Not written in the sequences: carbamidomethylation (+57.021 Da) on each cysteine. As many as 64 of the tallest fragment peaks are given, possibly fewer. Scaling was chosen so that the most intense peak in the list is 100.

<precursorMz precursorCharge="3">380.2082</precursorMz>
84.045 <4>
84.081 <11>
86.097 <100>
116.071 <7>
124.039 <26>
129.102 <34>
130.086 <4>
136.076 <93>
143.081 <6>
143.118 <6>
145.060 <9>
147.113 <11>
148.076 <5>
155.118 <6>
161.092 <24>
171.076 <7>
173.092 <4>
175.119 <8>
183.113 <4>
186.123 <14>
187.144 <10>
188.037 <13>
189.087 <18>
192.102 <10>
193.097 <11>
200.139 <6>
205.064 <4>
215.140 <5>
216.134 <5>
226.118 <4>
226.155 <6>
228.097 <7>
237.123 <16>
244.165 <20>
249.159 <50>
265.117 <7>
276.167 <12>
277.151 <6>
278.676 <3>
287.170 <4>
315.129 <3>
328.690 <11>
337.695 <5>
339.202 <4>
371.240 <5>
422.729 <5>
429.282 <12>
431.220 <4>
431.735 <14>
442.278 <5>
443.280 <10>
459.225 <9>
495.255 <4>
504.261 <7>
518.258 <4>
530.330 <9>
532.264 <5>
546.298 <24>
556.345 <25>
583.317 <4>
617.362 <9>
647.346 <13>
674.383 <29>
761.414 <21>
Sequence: LYTSGSTGKPK
ID confidence: 99%
Modifications: none
Monoisotopic mass: 1137.6030 Da
Precursor error: -0.2 ppm
Intensity explained: 66%
Bonds covered: 8 of 10
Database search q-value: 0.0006
Annotated peaks:
84.045 <4> [?]
84.081 <11> [Imm-K-NH3]
86.097 <100> [Imm-L/I]
116.071 <7> [?]
124.039 <26> [?]
129.102 <34> [y1-H2O]
130.086 <4> [y1-NH3]
136.076 <93> [Imm-Y]
143.081 <6> [?]
143.118 <6> [?]
145.060 <9> [int. SG]
147.113 <11> [y1]
148.076 <5> [?]
155.118 <6> [?]
161.092 <24> [int. TS-CO]
171.076 <7> [int. TS-H2O]
173.092 <4> [?]
175.119 <8> [?]
183.113 <4> [?]
186.123 <14> [int. GK]
187.144 <10> [?]
188.037 <13> [?]
189.087 <18> [int. TS]
192.102 <10> [?]
193.097 <11> [?]
200.139 <6> [?]
205.064 <4> [?]
215.140 <5> [?]
216.134 <5> [?]
226.118 <4> [?]
226.155 <6> [y2-H2O]
228.097 <7> [?]
237.123 <16> [int. YT-CO]
244.165 <20> [y2]
249.159 <50> [a2]
265.117 <7> [int. YT]
276.167 <12> [?]
277.151 <6> [b2]
278.676 <3> [?]
287.170 <4> [int. TGK]
315.129 <3> [?]
328.690 <11> [y7-H2O 2+]
337.695 <5> [y7 2+]
339.202 <4> [?]
371.240 <5> [?]
422.729 <5> [y9-H2O 2+]
429.282 <12> [y4]
431.220 <4> [?]
431.735 <14> [y9 2+]
442.278 <5> [?]
443.280 <10> [?]
459.225 <9> [?]
495.255 <4> [?]
504.261 <7> [y10-H2O 2+]
518.258 <4> [?]
530.330 <9> [y5]
532.264 <5> [?]
546.298 <24> [?]
556.345 <25> [?]
583.317 <4> [?]
617.362 <9> [y6]
647.346 <13> [?]
674.383 <29> [y7]
761.414 <21> [y8]

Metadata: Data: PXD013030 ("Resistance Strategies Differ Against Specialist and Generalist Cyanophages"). Sample details: organism: Synechococcus; treatment: uninfected. Protein digestion was performed with trypsin. MS2 spectra: HCD, acquired on Q Exactive.